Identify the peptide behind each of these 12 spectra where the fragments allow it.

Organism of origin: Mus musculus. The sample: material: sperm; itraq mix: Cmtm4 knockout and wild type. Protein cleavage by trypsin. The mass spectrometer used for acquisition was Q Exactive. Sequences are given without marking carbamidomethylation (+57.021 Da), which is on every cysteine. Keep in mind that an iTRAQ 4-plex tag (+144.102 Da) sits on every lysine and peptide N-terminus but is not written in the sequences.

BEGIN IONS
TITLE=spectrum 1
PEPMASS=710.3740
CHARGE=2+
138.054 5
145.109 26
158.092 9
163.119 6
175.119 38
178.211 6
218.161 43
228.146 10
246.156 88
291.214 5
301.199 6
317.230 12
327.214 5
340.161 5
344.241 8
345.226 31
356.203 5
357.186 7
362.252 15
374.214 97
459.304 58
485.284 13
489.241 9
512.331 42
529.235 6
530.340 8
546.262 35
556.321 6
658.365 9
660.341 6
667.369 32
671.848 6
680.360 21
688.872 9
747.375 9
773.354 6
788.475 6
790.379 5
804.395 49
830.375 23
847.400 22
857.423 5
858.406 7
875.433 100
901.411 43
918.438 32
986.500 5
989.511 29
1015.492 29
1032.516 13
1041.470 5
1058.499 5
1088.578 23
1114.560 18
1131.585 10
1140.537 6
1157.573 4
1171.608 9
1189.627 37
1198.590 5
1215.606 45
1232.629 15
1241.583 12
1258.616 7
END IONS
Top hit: not identified
Measured neutral mass: 1418.733 Da

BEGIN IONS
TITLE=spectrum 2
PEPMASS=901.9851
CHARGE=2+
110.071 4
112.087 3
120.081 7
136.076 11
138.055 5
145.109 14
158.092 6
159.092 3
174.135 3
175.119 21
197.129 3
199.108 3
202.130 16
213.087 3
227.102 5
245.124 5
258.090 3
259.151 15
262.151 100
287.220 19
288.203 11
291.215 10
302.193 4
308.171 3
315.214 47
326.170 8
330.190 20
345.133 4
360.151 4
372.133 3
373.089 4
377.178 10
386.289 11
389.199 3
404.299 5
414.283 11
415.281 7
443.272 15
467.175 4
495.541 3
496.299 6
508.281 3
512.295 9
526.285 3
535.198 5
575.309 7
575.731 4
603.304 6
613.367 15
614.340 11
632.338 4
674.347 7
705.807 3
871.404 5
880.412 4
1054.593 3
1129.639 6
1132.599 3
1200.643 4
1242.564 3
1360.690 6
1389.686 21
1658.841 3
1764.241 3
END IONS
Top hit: GLVPCNYLEPVELR (0.75)
Measured neutral mass: 1801.956 Da
Identified fragments:
315.214  b2
175.119  y1
1389.686  y11
287.220  a2
202.130  b1
613.367  y5
145.109  tag ion
386.289  a3
136.076  Y immonium
288.203  y2
414.283  b3
326.170  internal EPV
158.092  y1-NH3
535.198  internal PCNY
112.087  R-NH3 immonium
1132.599  y9
372.133  internal PCN
174.135  a1

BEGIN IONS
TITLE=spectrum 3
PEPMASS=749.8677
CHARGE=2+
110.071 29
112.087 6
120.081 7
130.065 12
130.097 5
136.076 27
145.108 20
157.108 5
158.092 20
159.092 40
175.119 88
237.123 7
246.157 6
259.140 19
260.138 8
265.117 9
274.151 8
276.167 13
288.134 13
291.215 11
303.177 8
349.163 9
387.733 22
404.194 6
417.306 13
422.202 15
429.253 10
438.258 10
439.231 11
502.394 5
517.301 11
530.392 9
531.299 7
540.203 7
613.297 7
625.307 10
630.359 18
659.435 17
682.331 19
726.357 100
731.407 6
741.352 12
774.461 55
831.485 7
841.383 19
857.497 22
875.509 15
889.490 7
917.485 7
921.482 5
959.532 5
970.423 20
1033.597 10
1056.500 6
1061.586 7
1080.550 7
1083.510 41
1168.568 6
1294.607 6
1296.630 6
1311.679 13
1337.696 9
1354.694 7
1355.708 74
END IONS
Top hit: unknown
Measured neutral mass: 1497.721 Da

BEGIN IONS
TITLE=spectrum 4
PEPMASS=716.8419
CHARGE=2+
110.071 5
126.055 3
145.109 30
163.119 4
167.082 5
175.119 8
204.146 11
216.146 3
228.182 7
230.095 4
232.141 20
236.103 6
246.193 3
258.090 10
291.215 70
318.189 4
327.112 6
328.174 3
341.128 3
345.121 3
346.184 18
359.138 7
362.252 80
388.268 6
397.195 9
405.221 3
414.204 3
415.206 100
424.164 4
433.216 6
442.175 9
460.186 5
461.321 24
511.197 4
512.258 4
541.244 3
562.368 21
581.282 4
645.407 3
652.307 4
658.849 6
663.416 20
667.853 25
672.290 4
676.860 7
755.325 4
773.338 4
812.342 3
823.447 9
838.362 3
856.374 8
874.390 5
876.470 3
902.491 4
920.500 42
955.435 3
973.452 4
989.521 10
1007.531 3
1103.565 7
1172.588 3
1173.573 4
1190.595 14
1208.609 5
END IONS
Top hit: none found
Measured neutral mass: 1431.669 Da

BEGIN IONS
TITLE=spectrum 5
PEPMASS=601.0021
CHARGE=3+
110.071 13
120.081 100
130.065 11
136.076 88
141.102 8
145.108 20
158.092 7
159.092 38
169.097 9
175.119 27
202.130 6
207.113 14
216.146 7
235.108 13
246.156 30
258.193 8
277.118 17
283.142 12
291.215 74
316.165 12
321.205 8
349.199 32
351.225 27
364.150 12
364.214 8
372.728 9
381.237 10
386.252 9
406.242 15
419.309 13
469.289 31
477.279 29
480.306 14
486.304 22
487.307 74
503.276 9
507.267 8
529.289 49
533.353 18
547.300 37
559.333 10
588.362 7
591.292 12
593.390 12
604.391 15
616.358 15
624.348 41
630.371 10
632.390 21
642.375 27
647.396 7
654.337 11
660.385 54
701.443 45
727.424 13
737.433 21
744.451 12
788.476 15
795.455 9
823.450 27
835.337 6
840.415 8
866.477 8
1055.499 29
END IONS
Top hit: unassigned
Measured neutral mass: 1799.984 Da

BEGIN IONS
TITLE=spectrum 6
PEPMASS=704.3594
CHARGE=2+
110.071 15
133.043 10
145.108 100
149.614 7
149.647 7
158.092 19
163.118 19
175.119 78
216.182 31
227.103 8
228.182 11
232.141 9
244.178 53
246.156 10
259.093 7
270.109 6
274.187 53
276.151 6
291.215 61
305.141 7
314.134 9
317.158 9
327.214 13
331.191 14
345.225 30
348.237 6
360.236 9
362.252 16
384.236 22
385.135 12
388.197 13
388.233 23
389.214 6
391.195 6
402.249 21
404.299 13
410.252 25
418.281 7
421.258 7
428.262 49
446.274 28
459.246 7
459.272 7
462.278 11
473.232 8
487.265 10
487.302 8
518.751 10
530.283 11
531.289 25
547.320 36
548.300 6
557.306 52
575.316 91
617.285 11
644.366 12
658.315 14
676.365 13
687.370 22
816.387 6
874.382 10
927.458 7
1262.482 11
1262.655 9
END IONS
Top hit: unassigned
Measured neutral mass: 1406.704 Da

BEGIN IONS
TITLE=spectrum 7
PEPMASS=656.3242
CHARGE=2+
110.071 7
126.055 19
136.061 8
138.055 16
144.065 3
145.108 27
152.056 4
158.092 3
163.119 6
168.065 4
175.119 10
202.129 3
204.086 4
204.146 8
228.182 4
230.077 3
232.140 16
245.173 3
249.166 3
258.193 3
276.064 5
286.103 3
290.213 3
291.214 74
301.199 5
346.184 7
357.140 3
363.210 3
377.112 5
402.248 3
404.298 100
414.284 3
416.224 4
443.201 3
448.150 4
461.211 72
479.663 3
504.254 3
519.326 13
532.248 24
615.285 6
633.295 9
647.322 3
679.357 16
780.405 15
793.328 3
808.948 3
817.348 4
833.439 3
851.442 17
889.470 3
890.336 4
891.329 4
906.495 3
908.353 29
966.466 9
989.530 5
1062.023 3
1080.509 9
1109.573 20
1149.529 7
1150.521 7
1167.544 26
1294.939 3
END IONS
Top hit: no confident match
Measured neutral mass: 1310.634 Da

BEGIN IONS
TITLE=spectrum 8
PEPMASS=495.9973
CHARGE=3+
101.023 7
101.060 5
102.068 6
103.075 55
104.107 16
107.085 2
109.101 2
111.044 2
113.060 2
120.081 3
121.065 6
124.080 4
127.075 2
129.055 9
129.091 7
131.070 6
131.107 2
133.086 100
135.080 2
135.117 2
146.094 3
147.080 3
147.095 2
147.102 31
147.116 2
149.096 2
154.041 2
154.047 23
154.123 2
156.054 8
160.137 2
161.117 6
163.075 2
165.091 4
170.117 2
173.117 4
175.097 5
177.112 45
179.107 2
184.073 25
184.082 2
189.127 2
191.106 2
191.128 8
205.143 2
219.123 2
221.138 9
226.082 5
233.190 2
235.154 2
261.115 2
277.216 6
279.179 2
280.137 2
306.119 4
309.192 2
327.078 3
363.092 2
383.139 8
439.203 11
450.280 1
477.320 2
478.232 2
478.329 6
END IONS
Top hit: no reliable match
Measured neutral mass: 1484.970 Da

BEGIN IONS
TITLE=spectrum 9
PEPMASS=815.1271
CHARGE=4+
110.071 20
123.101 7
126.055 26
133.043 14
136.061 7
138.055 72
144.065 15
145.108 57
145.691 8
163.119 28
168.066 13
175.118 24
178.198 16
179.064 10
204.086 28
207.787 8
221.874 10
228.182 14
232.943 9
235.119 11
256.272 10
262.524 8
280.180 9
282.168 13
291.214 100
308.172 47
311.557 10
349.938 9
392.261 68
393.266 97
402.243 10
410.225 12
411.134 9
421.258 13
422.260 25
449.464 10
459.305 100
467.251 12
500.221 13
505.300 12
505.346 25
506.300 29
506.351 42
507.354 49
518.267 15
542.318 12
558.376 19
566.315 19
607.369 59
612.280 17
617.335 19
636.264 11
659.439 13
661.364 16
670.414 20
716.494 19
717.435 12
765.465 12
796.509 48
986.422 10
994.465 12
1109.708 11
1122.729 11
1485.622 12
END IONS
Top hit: unidentified
Measured neutral mass: 3256.479 Da

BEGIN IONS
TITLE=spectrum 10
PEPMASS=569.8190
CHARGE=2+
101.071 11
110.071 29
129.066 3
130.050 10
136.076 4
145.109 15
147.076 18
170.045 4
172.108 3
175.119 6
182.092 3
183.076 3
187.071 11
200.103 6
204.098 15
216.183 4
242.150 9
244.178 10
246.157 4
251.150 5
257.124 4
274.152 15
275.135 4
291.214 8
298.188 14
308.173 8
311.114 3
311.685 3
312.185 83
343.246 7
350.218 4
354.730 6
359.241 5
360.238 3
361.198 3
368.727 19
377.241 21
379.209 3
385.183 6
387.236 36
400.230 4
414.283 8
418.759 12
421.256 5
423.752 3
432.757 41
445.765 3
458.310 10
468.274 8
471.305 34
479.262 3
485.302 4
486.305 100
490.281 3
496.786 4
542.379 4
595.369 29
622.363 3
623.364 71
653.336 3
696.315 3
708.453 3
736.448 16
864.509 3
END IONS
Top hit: no peptide assigned
Measured neutral mass: 1137.623 Da

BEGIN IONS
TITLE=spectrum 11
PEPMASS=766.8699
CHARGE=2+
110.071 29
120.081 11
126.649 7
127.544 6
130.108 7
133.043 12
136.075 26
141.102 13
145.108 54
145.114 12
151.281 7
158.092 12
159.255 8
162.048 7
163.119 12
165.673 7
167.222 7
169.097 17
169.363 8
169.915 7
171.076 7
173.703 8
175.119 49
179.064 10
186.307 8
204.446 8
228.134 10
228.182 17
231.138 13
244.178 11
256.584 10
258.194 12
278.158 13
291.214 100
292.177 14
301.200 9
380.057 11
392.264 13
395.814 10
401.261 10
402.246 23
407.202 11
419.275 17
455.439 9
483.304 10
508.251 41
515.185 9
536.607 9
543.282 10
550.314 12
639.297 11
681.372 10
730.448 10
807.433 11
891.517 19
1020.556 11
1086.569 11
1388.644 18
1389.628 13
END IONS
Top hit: FSEMESQMQK (0.85)
Molecular formula: C59[13C]6H105N15[15N]2O21S2
Calculated monoisotopic mass: 1531.7254 Da
Precursor error: -0.1 ppm
Intensity explained: 33%
Bonds covered: 6 of 9
Measured neutral mass: 1531.725 Da
Order not fixed by the main ion series: S2-E3, E5-Q7
Identified fragments:
291.214  y1
145.108  tag ion
508.251  b3
402.246  y2-NH3
419.275  y2
292.177  b1
550.314  y3
639.297  b4
120.081  F immonium
401.261  y2-H2O

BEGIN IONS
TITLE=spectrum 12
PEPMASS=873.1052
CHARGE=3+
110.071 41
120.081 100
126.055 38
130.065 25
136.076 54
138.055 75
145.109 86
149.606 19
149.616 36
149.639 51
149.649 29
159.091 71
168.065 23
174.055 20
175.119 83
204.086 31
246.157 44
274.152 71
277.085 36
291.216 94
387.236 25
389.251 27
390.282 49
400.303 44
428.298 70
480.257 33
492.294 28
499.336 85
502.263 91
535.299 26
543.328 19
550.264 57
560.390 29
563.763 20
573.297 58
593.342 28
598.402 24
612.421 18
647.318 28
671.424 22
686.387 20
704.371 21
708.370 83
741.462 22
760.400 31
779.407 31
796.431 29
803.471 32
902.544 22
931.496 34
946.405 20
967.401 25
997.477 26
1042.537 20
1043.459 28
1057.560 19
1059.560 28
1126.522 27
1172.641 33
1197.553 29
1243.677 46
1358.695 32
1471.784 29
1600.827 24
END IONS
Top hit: no peptide assigned
Measured neutral mass: 2616.294 Da